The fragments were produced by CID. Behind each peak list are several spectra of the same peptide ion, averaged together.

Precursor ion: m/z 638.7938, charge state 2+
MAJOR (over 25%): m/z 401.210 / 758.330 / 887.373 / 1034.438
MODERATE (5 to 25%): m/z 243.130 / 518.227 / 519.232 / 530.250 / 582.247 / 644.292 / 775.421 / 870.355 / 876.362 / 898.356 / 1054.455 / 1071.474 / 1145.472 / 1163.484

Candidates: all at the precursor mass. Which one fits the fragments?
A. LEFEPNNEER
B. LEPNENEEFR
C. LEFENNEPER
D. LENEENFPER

C, LEFENNEPER.

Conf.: 0.99
Labelled peaks: 243.130 -> b(2) | 401.210 -> y(3) | 519.232 -> b(4) | 530.250 -> y(4) | 582.247 -> y(9)²⁺ | 644.292 -> y(5) | 758.330 -> y(6) | 870.355 -> y(7)-NH3 | 876.362 -> b(7) | 887.373 -> y(7) | 1034.438 -> y(8) | 1145.472 -> y(9)-H2O | 1163.484 -> y(9)